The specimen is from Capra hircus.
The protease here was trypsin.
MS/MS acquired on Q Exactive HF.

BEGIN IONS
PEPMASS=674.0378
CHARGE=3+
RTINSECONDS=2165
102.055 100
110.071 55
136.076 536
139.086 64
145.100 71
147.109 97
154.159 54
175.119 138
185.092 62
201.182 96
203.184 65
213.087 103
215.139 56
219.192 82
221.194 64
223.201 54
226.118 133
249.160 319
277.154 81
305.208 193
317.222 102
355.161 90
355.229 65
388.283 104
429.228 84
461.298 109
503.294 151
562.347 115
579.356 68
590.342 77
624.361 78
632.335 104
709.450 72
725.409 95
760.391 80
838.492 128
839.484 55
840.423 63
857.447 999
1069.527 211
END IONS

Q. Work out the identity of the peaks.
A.
102.055	E immonium
136.076	Y immonium
175.119	y1+
185.092	PD-CO internal
213.087	PD internal
226.118	PQ internal
249.160	a2+
277.154	b2+
355.161	PQE internal
355.229	b3++
429.228	y7++
503.294	y4+
562.347	K[+304.2054]E internal
632.335	y5+
709.450	b3+
725.409	YK[+304.2054]E internal
760.391	y6+
838.492	b4+
840.423	y7-NH3+
857.447	y7+
1069.527	y9+

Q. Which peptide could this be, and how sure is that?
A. {"LYK[+304.2054]ELPDPQESIQR": "99%"}